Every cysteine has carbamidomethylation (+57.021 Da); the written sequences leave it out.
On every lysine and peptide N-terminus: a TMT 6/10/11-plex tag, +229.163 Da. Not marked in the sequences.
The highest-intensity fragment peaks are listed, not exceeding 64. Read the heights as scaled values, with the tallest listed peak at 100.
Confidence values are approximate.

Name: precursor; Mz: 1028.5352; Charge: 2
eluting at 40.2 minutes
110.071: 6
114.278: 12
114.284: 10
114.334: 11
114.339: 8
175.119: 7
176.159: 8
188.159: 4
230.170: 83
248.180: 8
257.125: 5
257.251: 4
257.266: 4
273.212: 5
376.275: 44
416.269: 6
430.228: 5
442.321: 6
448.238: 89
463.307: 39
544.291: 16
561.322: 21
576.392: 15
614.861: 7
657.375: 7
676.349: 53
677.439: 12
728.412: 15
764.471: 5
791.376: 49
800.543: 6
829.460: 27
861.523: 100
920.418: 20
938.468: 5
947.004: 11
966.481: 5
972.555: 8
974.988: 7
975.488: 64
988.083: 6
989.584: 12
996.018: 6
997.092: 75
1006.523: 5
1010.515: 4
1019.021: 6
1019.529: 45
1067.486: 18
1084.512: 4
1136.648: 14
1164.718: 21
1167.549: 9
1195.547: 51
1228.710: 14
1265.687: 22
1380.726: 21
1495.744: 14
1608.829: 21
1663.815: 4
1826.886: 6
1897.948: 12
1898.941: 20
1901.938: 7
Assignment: W[Dioxidation]IDDEFQPSTLSK
How sure: fairly high, 90%
Modified residues: dioxidation on W1
Calculated mass: 2055.0566 Da
Mass error: -0.4 ppm
Intensity explained: 62%
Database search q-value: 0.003
Peak annotations:
110.071: 6 none
114.278: 12 none
114.284: 10 none
114.334: 11 none
114.339: 8 none
175.119: 7 none
176.159: 8 none
188.159: 4 none
230.170: 83 cleaved tag
248.180: 8 none
257.125: 5 none
257.251: 4 none
257.266: 4 none
273.212: 5 none
376.275: 44 y(1)+
416.269: 6 none
430.228: 5 none
442.321: 6 none
448.238: 89 b(1)+
463.307: 39 y(2)+
544.291: 16 none
561.322: 21 b(2)+
576.392: 15 y(3)+
614.861: 7 none
657.375: 7 none
676.349: 53 b(3)+
677.439: 12 y(4)+
728.412: 15 none
764.471: 5 y(5)+
791.376: 49 b(4)+
800.543: 6 none
829.460: 27 none
861.523: 100 y(6)+
920.418: 20 b(5)+
938.468: 5 none
947.004: 11 none
966.481: 5 none
972.555: 8 y(7)-NH3+
974.988: 7 none
975.488: 64 none
988.083: 6 none
989.584: 12 y(7)+
996.018: 6 none
997.092: 75 none
1006.523: 5 none
1010.515: 4 none
1019.021: 6 none
1019.529: 45 p-H2O++
1067.486: 18 b(6)+
1084.512: 4 none
1136.648: 14 y(8)+
1164.718: 21 none
1167.549: 9 a(7)+
1195.547: 51 b(7)+
1228.710: 14 none
1265.687: 22 y(9)+
1380.726: 21 y(10)+
1495.744: 14 y(11)+
1608.829: 21 y(12)+
1663.815: 4 none
1826.886: 6 none
1897.948: 12 none
1898.941: 20 none
1901.938: 7 none

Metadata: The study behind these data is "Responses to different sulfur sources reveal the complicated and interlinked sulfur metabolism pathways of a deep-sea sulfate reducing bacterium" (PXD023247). The sample was taken from Oceanidesulfovibrio marinus. Experimental condition: run type: fraction series; strain: CS1; material: cells. Proteolysis was carried out with trypsin. Precursors were fragmented using HCD; instrument: Q Exactive Plus.